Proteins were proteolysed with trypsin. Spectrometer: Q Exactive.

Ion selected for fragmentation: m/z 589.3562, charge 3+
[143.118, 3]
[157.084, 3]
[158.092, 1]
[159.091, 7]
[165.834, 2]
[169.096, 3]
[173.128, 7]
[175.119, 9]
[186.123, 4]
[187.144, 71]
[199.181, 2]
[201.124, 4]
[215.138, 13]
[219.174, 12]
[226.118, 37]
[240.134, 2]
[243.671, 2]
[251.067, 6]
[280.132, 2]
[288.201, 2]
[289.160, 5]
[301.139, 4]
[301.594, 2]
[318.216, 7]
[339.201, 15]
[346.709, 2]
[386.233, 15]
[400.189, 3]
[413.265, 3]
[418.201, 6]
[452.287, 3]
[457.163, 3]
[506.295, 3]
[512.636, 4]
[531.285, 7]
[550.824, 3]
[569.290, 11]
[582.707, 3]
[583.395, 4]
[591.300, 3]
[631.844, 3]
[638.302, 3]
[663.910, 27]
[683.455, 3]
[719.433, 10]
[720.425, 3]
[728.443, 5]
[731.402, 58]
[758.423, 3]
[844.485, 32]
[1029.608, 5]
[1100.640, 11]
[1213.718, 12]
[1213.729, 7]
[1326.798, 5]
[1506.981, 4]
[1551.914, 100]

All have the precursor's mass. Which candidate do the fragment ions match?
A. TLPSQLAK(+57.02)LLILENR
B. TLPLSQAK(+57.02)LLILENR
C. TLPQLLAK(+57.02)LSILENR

TLPQLLAK(+57.02)LSILENR, labeled C.

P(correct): 90%
Fragment assignments:
  158.09 y1-NH3
  173.13 int(LS-CO)
  175.12 y1
  187.14 a2
  201.12 int(LS)
  215.14 b2
  226.12 int(PQ)
  289.16 y2
  339.20 int(LPQ)
  400.19 y3-H2O
  418.20 y3
  452.29 int(LPQL)
  506.30 y8-H2O++
  531.29 y4
  550.82 y9++
  663.91 y11++
  719.43 b7-H2O
  720.43 b7-NH3
  731.40 y6
  844.49 y7
  1029.61 y8
  1100.64 y9
  1213.73 y10
  1326.80 y11
  1551.91 y13